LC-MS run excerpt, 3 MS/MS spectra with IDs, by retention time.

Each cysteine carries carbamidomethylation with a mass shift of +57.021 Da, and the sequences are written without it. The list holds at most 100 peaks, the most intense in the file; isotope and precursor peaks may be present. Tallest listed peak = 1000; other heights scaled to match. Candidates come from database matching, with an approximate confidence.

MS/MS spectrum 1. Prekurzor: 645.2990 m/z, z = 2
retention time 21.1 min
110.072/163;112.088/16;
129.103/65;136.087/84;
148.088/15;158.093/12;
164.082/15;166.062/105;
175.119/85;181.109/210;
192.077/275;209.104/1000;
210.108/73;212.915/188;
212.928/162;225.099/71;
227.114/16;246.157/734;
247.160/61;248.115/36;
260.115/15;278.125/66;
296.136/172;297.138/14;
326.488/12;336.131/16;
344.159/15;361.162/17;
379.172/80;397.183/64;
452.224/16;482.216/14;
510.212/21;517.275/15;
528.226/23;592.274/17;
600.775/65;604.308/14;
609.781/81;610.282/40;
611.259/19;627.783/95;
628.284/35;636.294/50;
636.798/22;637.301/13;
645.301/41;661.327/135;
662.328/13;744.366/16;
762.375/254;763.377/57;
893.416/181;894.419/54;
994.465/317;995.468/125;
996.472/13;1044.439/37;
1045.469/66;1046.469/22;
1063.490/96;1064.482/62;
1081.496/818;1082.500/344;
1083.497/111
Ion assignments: 175.119 y1 +R, 246.157 y2 +A, 517.275 y5 +GVD, 604.308 y6 +S, 661.327 y7 +G, 762.375 y8 +T, 893.416 y9 +M, 994.465 y10 +T, 1081.496 y11 +S, 609.781 y12²⁺ +H, 209.104 b2 +AH, 296.136 b3 +S, 397.183 b4 +T, 528.226 b5 +M, 1044.439 b11, 158.093 y1-NH3, 344.159 y3-NH3, 744.366 y8-H2O, 1063.490 y11-H2O, 600.775 y12-H2O²⁺, 278.125 b3-H2O, 379.172 b4-H2O, 510.212 b5-H2O, 611.259 b6-H2O, 181.109 a2, 636.294 p-H2O²⁺, 645.301 p²⁺, 225.099 HS internal, 110.072 imm H, 112.088 imm R-NH3, 210.108 b2 13C, 247.160 y2 13C, 297.138 b3 13C, 610.282 y12²⁺ 13C, 636.798 p-H2O²⁺ 13C, 637.301 p-H2O²⁺ 13C2, 662.328 y7 13C, 763.377 y8 13C, 894.419 y9 13C, 995.468 y10 13C, 996.472 y10 13C2, 1082.500 y11 13C, 1083.497 y11 13C2
Top candidate: AHSTMTGSGVDAR (0.99)
Cleavages seen: 10 of 12; Organism: Homo sapiens

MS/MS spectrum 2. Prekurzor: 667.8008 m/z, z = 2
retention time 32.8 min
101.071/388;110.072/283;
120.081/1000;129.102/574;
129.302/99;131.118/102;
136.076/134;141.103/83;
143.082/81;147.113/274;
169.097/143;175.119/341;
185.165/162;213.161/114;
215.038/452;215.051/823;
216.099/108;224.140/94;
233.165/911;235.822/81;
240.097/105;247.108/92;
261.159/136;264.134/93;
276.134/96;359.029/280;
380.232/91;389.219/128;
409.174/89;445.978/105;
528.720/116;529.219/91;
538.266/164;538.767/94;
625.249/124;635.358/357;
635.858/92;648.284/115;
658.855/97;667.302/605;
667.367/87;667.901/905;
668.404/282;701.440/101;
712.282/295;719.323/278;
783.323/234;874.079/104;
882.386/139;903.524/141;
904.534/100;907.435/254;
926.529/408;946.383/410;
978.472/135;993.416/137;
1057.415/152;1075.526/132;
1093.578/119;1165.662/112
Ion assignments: 147.113 y1 +K, 409.174 y3 +M(ox)D, 625.249 y5 +TD, 712.282 y6 +S, 783.323 y7 +A, 946.383 y8 +Y, 261.159 b2 +LF, 389.219 b3 +Q, 129.102 y1-H2O, 648.284 y6-CH4SO, 719.323 y7-CH4SO, 882.386 y8-CH4SO, 1057.415 y9-NH3, 528.720 y9-H2O²⁺, 233.165 a2, 101.071 imm Q, 120.081 imm F, 136.076 imm Y, 529.219 y9-H2O²⁺ 13C
Top candidate: LFQYASTDM(ox)DK (0.99)
Cleavages seen: 7 of 10

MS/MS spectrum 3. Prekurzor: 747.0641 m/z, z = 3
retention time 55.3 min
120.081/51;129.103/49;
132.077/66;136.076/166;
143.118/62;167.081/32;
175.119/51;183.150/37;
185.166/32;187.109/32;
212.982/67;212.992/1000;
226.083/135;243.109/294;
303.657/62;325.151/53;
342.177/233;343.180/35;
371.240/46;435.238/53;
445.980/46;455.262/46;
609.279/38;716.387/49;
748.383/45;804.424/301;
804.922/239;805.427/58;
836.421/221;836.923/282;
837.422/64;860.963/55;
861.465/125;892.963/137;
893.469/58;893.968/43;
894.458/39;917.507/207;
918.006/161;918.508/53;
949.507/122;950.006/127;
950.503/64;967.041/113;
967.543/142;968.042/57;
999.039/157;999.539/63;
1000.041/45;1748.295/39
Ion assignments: 175.119 y1 +R, 435.238 y3 +LM(ox), 836.421 y14²⁺, 892.963 y15²⁺ +I, 949.507 y16²⁺ +I, 999.039 y17²⁺ +V, 243.109 b2 +NQ, 342.177 b3 +V, 455.262 b4 +I, 371.240 y3-CH4SO, 804.424 y14-CH4SO²⁺, 860.963 y15-CH4SO²⁺, 917.507 y16-CH4SO²⁺, 967.041 y17-CH4SO²⁺, 226.083 b2-NH3, 325.151 b3-NH3, 894.458 b16-NH3²⁺, 343.180 b3 13C, 804.922 y14-CH4SO²⁺ 13C, 805.427 y14-CH4SO²⁺ 13C2, 836.923 y14²⁺ 13C, 837.422 y14²⁺ 13C2, 893.469 y15²⁺ 13C, 893.968 y15²⁺ 13C2, 918.006 y16-CH4SO²⁺ 13C, 918.508 y16-CH4SO²⁺ 13C2, 950.006 y16²⁺ 13C, 950.503 y16²⁺ 13C2, 967.543 y17-CH4SO²⁺ 13C, 968.042 y17-CH4SO²⁺ 13C2, 999.539 y17²⁺ 13C, 1000.041 y17²⁺ 13C2
Top candidate: NQVIIPLVLSPDRDEDLM(ox)R (0.90)
Cleavages seen: 6 of 18; Organism: Homo sapiens

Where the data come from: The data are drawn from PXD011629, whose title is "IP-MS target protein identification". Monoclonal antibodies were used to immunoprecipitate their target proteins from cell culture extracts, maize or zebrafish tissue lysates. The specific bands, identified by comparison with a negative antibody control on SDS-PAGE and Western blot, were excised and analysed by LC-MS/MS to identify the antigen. The sample: material: SDS-PAGE gel band of immunoprecipitate; treatment: immunoprecipitation with monoclonal antibody; extract: antibody pull-down, in-gel digest. Proteins were digested with trypsin. The spectra were recorded with HCD fragmentation.